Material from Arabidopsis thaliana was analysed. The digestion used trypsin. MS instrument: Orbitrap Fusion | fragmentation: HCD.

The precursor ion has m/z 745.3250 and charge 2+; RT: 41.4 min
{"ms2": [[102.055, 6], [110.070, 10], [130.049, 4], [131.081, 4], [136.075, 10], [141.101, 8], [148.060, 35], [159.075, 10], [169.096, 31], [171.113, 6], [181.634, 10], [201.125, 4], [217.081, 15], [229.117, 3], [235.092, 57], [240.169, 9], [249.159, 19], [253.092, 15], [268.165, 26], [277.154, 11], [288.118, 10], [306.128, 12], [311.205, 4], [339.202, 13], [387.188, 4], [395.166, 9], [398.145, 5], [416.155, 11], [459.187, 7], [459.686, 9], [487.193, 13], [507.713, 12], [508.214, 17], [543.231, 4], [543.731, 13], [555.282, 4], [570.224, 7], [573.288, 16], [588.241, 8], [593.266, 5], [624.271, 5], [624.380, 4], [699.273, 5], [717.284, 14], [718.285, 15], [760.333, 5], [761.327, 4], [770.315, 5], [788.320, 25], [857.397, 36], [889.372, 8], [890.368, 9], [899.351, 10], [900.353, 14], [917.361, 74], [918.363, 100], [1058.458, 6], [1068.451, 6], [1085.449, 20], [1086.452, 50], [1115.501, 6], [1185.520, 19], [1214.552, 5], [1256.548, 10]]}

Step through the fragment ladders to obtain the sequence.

Precursor m/z 745.3250, charge 2+, neutral mass 1488.635 Da.

The y-ion series, read from the C-terminus, with a start of 19.018 (water plus a proton):
y1 148.060: +129.042 = E
y2 235.092: +87.032 = S
y3 306.128: +71.036 = A
y ion 573.288: +267.160 = an unresolved gap
From the final y ion to the full peptide (MH+): 916.35 = an unresolved gap

In the b series, reading runs from the N-terminus and begins at a proton (1.007):
b2 253.092: +252.085 = a gap (could be D + H, in either order)
b3 416.155: +163.063 = Y
b4 487.193: +71.038 = A
b5 588.241: +101.048 = T
b6 717.284: +129.043 = E
b7 788.320: +71.036 = A
b8 917.361: +129.041 = E
b10 1085.449: +168.088 = a gap (could be A + P, in either order)

Between the cleavages of b 1085.449 and y 306.128, by the precursor mass: 99.07 = V

Sequence with mass gaps: (252.085 Da)YATEAE(168.088 Da)VASE.

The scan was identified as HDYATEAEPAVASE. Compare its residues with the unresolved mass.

HD weighs 252.086, for the gap of 252.085.
PA weighs 168.090, for the gap of 168.088.
The whole peptide comes to 1488.637 Da, against 1488.635 measured.

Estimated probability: 0.99
Identified fragments:
ion	m/z
b8+	917.361
y2+	235.092
y1+	148.060
internal PA	169.096
internal PAV	268.165
b7+	788.320
b10+	1085.449
y6+	573.288
b2+	253.092
y2-H2O+	217.081
b6+	717.284
internal PAVA	339.202
b4+	487.193
y3+	306.128
b9++	507.713
b3+	416.155
b8-H2O+	899.351
immonium Y	136.075
immonium H	110.070
internal AS	159.075
y3-H2O+	288.118
a8+ M+1	890.368
internal PA-CO	141.101
b5+	588.241
a8+	889.372
b8++	459.187
b5-H2O+	570.224
immonium E	102.055
internal AV	171.113
b3-H2O+	398.145
b7-H2O+	770.315
b6-H2O+	699.273
y1-H2O+	130.049
b10++	543.231
y4-H2O+	387.188
y6-H2O+	555.282
internal AS-CO	131.081